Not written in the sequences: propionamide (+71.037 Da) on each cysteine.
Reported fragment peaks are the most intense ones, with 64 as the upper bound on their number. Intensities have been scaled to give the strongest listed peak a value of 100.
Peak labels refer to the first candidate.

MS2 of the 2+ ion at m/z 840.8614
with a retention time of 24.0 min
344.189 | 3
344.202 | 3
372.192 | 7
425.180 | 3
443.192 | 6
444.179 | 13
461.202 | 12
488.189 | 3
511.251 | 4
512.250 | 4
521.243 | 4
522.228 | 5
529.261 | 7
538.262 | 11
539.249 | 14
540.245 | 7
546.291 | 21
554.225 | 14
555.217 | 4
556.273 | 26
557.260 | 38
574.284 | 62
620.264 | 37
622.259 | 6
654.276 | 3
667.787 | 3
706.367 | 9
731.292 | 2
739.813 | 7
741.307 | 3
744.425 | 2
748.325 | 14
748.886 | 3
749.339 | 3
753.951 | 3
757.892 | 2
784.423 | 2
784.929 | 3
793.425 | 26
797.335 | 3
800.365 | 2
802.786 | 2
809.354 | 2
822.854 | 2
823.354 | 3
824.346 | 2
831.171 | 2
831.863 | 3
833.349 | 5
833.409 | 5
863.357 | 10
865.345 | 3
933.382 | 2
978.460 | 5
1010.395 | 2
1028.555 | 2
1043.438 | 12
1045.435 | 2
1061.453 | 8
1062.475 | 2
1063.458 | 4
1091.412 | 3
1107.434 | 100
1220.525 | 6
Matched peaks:
b5-H2O+ 443.192
b5-NH3+ 444.179
b5+ 461.202
a6+ 546.291
y8++ 554.225
b6-H2O+ 556.273
b6-NH3+ 557.260
b6+ 574.284
y4+ 620.264
y10++ 667.787
y5-NH3+ 731.292
y12++ 739.813
y5+ 748.325
b8-H2O+ 800.365
precursor-H2O++ 831.863
y6+ 863.357
b9+ 933.382
y7+ 1010.395
b10-H2O+ 1043.438
b10+ 1061.453
y8+ 1107.434
y9+ 1220.525
ID: TTGSNIPM(ox)DQPCCR
Est. probability: 0.99
Also possible: n/a
Chemical formula: C65H109N21O25S3 | Calculated monoisotopic mass: 1679.7066 Da | Precursor mass error: +1.0 ppm | Intensity explained: 68% | Bonds covered: 8 of 13 | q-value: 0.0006 | Protein: Endophilin-A3 (SH3GL3, Q99963) | Organism: Homo sapiens

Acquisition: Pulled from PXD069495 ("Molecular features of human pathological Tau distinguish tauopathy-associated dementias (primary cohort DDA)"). Origin (species): Homo sapiens. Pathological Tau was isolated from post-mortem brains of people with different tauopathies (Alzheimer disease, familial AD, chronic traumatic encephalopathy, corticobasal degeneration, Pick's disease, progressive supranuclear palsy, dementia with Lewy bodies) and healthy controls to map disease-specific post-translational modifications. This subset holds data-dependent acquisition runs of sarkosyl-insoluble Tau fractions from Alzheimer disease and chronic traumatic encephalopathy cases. Sample conditions: material: cerebral cortex; clinical group: chronic traumatic encephalopathy; extract: sarkosyl-insoluble fraction. Proteins were subjected to digestion with trypsin. Mass spectrometer used: timsTOF Pro.